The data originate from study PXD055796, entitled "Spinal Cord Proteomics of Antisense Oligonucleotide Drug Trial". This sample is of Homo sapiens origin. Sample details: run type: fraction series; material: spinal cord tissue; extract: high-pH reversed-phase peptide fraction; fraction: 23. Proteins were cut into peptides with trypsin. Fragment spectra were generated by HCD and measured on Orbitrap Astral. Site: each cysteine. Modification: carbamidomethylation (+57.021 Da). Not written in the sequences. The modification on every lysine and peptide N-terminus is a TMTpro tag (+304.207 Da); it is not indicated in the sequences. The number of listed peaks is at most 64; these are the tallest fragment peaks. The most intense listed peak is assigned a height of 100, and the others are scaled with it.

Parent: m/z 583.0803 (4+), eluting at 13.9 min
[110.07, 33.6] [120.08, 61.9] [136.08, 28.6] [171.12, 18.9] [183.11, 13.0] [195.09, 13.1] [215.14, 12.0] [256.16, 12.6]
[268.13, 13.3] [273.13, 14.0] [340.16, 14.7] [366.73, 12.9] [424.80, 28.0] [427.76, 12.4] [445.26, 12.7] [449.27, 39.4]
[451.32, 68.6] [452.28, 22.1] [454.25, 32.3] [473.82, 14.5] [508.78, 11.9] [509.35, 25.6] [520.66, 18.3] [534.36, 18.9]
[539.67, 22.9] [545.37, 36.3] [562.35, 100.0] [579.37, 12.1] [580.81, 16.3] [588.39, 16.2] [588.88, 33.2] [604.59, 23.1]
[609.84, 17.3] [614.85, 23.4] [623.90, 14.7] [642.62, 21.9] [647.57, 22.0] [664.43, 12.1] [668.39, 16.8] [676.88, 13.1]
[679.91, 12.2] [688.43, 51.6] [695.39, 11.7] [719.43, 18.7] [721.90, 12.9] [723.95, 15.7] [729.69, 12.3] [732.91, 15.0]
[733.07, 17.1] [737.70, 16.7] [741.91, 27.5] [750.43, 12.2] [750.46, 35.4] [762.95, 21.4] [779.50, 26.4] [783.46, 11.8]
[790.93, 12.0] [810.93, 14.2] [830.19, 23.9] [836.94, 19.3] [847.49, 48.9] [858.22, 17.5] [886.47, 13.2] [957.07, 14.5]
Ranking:
1. GSLLGDFLTAYHGLEK (0.75)
Observed mass: 2328.292 Da
Assigned peaks: imm(H) at 110.07 | imm(F) at 120.08 | imm(Y) at 136.08 | y4-H2O^2 at 366.73 | b2 at 449.27 | y1 at 451.32 | a3 at 534.36 | b3 at 562.35 | y9^2 at 668.39 | y10-H2O^2 at 732.91 | y10^2 at 741.91 | y4 at 750.46 | y11-NH3^2 at 790.93 | b6 at 847.49